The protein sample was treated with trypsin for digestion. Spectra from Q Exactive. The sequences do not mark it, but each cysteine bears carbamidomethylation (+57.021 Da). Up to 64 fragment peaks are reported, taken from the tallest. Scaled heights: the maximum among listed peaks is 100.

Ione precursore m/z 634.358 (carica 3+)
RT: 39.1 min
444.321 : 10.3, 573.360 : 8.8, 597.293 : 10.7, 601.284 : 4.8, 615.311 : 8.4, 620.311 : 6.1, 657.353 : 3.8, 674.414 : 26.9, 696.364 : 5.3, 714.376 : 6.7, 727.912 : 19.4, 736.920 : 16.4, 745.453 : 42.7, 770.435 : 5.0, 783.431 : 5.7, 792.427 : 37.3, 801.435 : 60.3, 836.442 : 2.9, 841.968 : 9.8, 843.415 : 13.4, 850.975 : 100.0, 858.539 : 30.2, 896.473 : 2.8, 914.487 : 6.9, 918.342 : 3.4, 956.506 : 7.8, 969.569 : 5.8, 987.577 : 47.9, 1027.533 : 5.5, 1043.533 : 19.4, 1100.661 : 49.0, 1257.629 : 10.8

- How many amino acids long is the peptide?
  Length: 17 residues.

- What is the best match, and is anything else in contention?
  SLVEEDKLELATELLAK (99%)

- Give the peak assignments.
  y4 444.32, y5 +E 573.36, y6 +T 674.41, y7 +A 745.45, y8 +L 858.54, y9 +E 987.58, y10 +L 1100.66, y13^2 +EDK 736.92, y14^2 +E 801.44, y15^2 +V 850.98, b8 914.49, b9 +E 1043.53, y9-H2O 969.57, y13-H2O^2 727.91, y14-H2O^2 792.43, y15-H2O^2 841.97, b8-H2O 896.47

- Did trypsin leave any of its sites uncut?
  Uncut after K7; total 1.

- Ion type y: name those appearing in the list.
  y4, y5, y6, y7, y8, y9, y10, y13, y14 and y15.

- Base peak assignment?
  m/z 850.975 is assigned as y15^2, that is, the last 15 residues (VEEDKLELATELLAK), charge 2+.